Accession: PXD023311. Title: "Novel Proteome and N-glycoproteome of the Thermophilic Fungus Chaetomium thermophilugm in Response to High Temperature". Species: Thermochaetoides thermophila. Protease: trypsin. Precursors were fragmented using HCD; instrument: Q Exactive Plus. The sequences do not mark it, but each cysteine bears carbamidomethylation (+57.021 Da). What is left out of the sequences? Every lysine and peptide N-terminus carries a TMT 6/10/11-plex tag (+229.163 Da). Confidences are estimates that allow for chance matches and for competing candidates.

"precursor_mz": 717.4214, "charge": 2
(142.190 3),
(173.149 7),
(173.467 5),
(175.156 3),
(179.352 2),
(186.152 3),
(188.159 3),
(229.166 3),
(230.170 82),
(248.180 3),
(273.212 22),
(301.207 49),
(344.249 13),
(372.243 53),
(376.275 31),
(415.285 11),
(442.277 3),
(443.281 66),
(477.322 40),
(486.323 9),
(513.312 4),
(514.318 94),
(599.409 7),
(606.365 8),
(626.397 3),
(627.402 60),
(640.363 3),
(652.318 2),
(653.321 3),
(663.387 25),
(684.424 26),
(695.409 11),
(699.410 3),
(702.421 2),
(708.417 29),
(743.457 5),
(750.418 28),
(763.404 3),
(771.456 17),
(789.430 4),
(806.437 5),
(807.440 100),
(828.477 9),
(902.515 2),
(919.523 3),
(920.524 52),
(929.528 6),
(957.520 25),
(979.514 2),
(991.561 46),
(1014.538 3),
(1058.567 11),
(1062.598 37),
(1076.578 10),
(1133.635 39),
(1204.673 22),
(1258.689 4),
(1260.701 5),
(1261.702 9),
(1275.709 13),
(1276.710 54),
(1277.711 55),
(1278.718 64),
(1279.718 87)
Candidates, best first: {"AAAALGSGETK": "99%"}
Modified residues: only the fixed ones
Formula: C56[13C]8H110N14[15N]2O20
Monoisotopic mass: 1432.8291 Da
Mass error: -0.6 ppm
Matched intensity: 71%
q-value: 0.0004
Order not fixed by the main ion series: none
Explained peaks: y1 376.28, y2 477.32, y3 606.37, y4 663.39, y5 750.42, y6 807.44, y7 920.52, y8 991.56, y9 1062.60, y10 1133.64, b1 301.21, b2 372.24, b3 443.28, b4 514.32, b5 627.40, b6 684.42, b7 771.46, b8 828.48, b9 957.52, b10 1058.57, y6-H2O 789.43, y7-H2O 902.52, a1 273.21, a2 344.25, a3 415.29, a4 486.32, a5 599.41, a7 743.46, a9 929.53, precursor-H2O 2+ 708.42, tag ion 230.17